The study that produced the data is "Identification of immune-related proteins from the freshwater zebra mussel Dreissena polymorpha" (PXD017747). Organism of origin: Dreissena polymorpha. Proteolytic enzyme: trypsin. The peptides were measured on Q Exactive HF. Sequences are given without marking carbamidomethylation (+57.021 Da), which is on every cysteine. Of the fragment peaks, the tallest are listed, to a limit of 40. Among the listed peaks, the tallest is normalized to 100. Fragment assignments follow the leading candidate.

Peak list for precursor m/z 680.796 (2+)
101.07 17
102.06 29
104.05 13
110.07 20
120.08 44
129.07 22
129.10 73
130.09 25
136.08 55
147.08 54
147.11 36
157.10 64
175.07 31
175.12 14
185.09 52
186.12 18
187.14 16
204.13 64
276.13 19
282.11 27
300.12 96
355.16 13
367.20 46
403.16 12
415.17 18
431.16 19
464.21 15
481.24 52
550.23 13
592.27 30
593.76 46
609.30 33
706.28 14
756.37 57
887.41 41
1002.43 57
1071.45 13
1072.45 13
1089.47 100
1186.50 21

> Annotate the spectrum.
101.07 [Q immonium], 104.05 [M immonium], 120.08 [F immonium], 129.10 [y1-H2O], 130.09 [y1-NH3], 136.08 [Y immonium], 147.08 [a2], 147.11 [y1], 157.10 [SP-CO internal], 175.07 [b2], 185.09 [SP internal], 186.12 [y2-H2O], 204.13 [y2], 276.13 [FQ internal], 282.11 [PSD-H2O internal], 300.12 [PSD internal], 367.20 [y3], 431.16 [PSDM internal], 464.21 [y4-NH3], 481.24 [y4], 592.27 [y5-NH3], 593.76 [y10^2], 609.30 [y5], 706.28 [PSDMFQ internal], 756.37 [y6], 887.41 [y7], 1002.43 [y8], 1071.45 [y9-H2O], 1072.45 [y9-NH3], 1089.47 [y9]

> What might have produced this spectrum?
SSPSDMFQNYGK
P(correct): 99%
Other candidates: none

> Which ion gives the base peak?
At m/z 1089.47: y9, corresponding to the last 9 residues (SDMFQNYGK), charge 1+.

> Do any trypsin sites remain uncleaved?
No.

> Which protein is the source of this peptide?
Histidine kinase/HSP90-like ATPase domain-containing protein (DPMN_005153, A0A9D4MS56), residues 394 to 405.

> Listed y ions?
y1, y2, y3, y4, y5, y6, y7, y8, y9 and y10.